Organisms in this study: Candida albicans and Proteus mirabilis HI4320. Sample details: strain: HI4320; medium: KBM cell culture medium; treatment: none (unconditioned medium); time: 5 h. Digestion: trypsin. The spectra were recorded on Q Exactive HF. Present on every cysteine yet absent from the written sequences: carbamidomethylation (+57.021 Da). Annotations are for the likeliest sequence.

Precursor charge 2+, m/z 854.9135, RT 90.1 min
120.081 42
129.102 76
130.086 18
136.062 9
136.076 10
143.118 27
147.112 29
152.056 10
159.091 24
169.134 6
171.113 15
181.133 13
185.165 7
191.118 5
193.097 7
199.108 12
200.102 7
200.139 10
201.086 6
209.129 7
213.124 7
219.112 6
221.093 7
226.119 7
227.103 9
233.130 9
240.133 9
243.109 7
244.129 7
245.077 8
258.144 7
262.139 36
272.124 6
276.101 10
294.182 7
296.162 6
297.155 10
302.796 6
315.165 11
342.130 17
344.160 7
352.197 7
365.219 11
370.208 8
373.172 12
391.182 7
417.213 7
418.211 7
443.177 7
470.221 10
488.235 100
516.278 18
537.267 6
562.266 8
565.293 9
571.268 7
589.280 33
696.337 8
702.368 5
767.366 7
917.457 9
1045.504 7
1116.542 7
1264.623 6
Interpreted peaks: 147.112 = y1 | 262.139 = y2 | 391.182 = y3 | 488.235 = y4 | 589.280 = y5 | 702.368 = y6 | 917.457 = y8 | 1045.504 = y9 | 1116.542 = y10 | 171.113 = b2 | 258.144 = b3 | 315.165 = b4 | 129.102 = y1-H2O | 130.086 = y1-NH3 | 244.129 = y2-H2O | 373.172 = y3-H2O | 470.221 = y4-H2O | 571.268 = y5-H2O | 240.133 = b3-H2O | 297.155 = b4-H2O | 143.118 = a2 | 191.118 = internal FA-CO | 199.108 = internal TP | 200.102 = internal AQ | 219.112 = internal FA | 227.103 = internal PE | 243.109 = internal QN | 245.077 = internal ED | 276.101 = internal SGM | 342.130 = internal PED | 443.177 = internal TPED | 120.081 = immonium F
Call: GLSGMFAQNTITPEDK
Certainty: 99%
Calculated mass: 1707.8138 Da; Precursor error: -0.8 ppm; Intensity explained: 68%; Bond coverage: 12 of 15; Species: Proteus mirabilis; Observed mass: 1707.812 Da